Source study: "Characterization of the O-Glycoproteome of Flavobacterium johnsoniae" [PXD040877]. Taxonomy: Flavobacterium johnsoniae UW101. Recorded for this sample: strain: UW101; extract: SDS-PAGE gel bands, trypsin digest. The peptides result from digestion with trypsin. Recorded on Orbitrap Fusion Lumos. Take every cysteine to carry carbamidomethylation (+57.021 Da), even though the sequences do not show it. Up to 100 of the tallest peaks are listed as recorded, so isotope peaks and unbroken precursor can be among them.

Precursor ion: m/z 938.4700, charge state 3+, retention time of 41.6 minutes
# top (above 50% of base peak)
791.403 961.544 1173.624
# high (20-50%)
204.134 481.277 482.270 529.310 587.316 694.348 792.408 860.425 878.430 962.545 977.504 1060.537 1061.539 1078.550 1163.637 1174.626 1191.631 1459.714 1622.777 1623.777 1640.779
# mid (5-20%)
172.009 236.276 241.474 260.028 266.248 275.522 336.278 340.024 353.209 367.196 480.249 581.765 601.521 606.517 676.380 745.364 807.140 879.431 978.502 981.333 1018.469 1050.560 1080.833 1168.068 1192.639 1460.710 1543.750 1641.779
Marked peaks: 204.134 -> y2 | 367.196 -> y3 | 480.249 -> b9-18(2+) | 481.277 -> y8(2+) | 482.270 -> int(PDLR) | 529.310 -> b5 | 587.316 -> y10(2+) | 676.380 -> b6 | 694.348 -> int(PDLRPD) | 791.403 -> b7 | 792.408 -> b7 iso1 | 860.425 -> b8-18 | 878.430 -> b8 | 879.431 -> b8 iso1 | 961.544 -> y8 | 962.545 -> y8 iso1 | 977.504 -> b9 | 978.502 -> b9 iso1 | 1050.560 -> a10 | 1060.537 -> b10-18 | 1061.539 -> b10-18 iso1 | 1078.550 -> b10 | 1163.637 -> a11 | 1173.624 -> y10 | 1174.626 -> y10 iso1 | 1191.631 -> b11 | 1192.639 -> b11 iso1 | 1459.714 -> y13 | 1460.710 -> y13 iso1 | 1622.777 -> y14 | 1623.777 -> y14 iso1 | 1640.779 -> b15 | 1641.779 -> b15 iso1
Peptide candidates:
1) RLSTAFDSVTLYGNDPDLRPDIYGK - near certain
Modifications: none; Molecular formula: C125H193N33O41; Theoretical neutral mass: 2812.4032 Da; Error: -5.3 ppm; Matched intensity: 80%; Bond coverage: 12 of 24; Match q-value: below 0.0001; Precursor neutral mass: 2812.388 Da; Order taken from the database: R1-A5, G13-D15, P16-D17, L18-I22, G24-K25